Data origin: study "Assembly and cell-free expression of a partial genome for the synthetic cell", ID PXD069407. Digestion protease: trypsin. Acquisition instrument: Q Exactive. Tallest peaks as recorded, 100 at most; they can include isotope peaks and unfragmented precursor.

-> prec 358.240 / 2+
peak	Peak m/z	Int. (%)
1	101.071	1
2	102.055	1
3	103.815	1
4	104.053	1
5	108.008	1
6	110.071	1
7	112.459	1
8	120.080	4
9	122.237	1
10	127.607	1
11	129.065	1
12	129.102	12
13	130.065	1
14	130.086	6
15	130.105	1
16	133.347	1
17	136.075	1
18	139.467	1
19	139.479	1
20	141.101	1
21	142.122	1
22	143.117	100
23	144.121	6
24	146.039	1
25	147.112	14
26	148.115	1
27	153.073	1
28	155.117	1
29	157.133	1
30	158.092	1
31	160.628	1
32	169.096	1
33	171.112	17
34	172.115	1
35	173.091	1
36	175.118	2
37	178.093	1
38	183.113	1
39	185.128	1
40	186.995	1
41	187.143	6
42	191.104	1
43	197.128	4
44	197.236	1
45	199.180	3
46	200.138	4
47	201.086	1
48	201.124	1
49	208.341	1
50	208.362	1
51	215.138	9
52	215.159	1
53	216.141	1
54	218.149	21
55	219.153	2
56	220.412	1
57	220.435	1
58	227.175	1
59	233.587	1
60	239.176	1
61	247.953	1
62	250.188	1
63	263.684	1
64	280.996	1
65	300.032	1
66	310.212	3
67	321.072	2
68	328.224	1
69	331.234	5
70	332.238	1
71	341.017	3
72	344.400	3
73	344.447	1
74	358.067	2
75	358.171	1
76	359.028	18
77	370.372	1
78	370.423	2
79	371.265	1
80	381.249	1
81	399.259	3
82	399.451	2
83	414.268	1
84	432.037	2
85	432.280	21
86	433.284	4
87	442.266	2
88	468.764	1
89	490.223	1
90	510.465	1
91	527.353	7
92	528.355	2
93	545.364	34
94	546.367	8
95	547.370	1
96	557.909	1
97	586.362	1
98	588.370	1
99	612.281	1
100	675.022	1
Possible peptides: {"TLLGAIK": "about even, 40%", "GITILAK": "less likely, 10%", "something unlisted": "about even, 50%"}
Ions assigned for the first candidate: 129.102 [y1-H2O] | 130.086 [y1-NH3] | 130.105 [y1-H2O 13C] | 147.112 [y1] | 148.115 [y1 13C] | 187.143 [a2] | 197.128 [b2-H2O] | 215.138 [b2] | 216.141 [b2 13C] | 310.212 [b3-H2O] | 328.224 [b3] | 331.234 [y3] | 332.238 [y3 13C]